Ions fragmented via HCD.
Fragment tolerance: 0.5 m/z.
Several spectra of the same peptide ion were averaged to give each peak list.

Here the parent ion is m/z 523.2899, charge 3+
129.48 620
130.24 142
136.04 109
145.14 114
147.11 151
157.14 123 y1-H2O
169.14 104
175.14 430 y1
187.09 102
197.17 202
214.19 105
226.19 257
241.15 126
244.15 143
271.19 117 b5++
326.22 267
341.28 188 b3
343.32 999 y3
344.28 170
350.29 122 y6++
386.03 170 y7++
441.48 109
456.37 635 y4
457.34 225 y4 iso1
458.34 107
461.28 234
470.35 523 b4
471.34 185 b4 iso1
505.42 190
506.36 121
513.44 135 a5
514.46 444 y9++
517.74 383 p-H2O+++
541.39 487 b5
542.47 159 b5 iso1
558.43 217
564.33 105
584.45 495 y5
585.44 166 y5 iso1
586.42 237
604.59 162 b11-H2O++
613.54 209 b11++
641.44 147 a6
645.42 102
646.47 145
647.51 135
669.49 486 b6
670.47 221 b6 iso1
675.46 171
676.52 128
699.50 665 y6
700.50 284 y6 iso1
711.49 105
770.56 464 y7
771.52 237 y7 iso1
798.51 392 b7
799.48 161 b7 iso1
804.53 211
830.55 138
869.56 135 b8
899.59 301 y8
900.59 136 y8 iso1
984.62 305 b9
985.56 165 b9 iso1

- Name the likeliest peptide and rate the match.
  {"RAIEAQEADKLPAR": "secure"}

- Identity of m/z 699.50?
  The annotation at m/z 699.50 is y6, which stands for the last 6 residues (DKLPAR), charge 1+.

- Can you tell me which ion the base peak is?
  The peak at m/z 343.32 is assigned to y3, which represents the last 3 residues (PAR), charge 1+.